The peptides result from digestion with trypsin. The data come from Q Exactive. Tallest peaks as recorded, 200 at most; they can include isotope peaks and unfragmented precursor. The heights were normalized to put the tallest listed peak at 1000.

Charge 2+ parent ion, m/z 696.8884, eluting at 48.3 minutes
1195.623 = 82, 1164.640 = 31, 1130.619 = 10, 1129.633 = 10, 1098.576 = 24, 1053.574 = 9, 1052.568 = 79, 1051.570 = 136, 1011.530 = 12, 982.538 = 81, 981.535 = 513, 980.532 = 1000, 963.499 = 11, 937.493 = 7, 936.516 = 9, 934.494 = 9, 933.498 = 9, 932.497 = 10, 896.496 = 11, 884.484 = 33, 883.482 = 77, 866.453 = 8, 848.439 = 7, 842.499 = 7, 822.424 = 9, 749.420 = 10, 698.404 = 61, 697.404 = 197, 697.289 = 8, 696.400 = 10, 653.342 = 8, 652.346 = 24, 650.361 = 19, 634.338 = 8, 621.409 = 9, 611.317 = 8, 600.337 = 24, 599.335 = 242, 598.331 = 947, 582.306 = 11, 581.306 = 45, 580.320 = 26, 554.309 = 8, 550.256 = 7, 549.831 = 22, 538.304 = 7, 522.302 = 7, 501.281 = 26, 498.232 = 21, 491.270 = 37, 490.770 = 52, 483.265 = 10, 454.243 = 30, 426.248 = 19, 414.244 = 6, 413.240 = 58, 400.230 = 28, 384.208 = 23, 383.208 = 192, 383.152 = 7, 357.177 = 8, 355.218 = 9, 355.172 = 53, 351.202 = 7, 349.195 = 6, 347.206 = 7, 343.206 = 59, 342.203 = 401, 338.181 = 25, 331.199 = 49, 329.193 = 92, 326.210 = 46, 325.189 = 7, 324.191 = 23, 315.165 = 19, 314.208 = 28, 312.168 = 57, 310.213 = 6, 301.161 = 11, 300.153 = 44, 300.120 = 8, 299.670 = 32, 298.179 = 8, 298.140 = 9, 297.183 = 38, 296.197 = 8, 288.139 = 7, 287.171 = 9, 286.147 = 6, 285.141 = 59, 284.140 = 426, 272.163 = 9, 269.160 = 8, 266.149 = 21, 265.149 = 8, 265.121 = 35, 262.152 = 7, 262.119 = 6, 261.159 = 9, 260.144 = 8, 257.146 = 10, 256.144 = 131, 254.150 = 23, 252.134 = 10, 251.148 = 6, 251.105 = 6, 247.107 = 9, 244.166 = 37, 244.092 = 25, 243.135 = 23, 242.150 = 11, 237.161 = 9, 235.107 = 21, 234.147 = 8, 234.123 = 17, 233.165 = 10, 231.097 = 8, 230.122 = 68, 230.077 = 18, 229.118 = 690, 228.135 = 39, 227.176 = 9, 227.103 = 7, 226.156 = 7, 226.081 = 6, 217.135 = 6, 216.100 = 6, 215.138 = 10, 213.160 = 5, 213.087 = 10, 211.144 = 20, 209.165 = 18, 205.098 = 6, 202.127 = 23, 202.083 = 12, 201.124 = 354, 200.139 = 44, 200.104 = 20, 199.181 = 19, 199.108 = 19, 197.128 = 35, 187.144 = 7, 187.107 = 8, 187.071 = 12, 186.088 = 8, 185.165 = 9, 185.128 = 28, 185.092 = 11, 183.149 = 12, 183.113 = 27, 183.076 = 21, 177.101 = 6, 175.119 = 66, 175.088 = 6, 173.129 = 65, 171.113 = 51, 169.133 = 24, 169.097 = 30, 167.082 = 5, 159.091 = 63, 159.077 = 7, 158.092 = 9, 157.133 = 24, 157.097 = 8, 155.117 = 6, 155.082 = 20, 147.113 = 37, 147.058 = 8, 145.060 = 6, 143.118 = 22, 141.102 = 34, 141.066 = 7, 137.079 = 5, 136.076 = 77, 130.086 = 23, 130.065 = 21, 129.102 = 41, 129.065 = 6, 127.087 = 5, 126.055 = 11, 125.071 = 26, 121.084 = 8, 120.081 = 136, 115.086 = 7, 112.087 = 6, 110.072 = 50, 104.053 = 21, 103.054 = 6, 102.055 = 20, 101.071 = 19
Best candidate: DLLAPWVPTAPGR
Conf.: near certain, 99%
Alternatives: none in contention
Elemental formula: C65H101N17O17 | Precursor error: +4.4 ppm | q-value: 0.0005 | Neutral mass: 1391.762 Da | Order not shown by the fragments: D1-L2, W6-V7, P11-G12
Peak identities:
980.532: y9+
598.331: y6+
229.118: b2+
981.535: y9+ isotope
284.140: PW internal
342.203: b3+
201.124: a2+
599.335: y6+ isotope
383.208: y4-NH3+
1051.570: y10+
256.144: PW-CO internal
329.193: y3+
982.538: y9+ 2nd isotope
1052.568: y10+ isotope
883.482: y8+
230.122: b2+ isotope
175.119: y1+
159.091: imm. W
285.141: PW internal isotope
343.206: b3+ isotope
413.240: b4+
312.168: y3-NH3+
490.770: y9++
171.113: PT-CO internal
581.306: y6-NH3+
491.270: y9++ isotope
197.128: VP internal
141.102: AP-CO internal
884.484: y8+ isotope
299.670: y6++
169.097: AP internal
454.243: APWV internal
314.208: a3+
185.128: LA internal
400.230: y4+
580.320: y6-H2O+
501.281: y5+
157.133: LA-CO internal
169.133: VP-CO internal
600.337: y6+ 2nd isotope
652.346: PWVPTA internal
202.127: a2+ isotope
384.208: y4-NH3+ isotope
324.191: b3-H2O+
155.082: PG internal
199.181: LL-CO internal
199.108: PT internal
582.306: y6-NH3+ isotope
963.499: y9-NH3+
483.265: y5-H2O+
257.146: PW-CO internal isotope
227.176: LL internal
1053.574: y10+ 2nd isotope
158.092: y1-NH3+
866.453: y8-NH3+
298.179: VPT internal
286.147: PW internal 2nd isotope
414.244: b4+ isotope
112.087: imm. R-NH3
127.087: PG-CO internal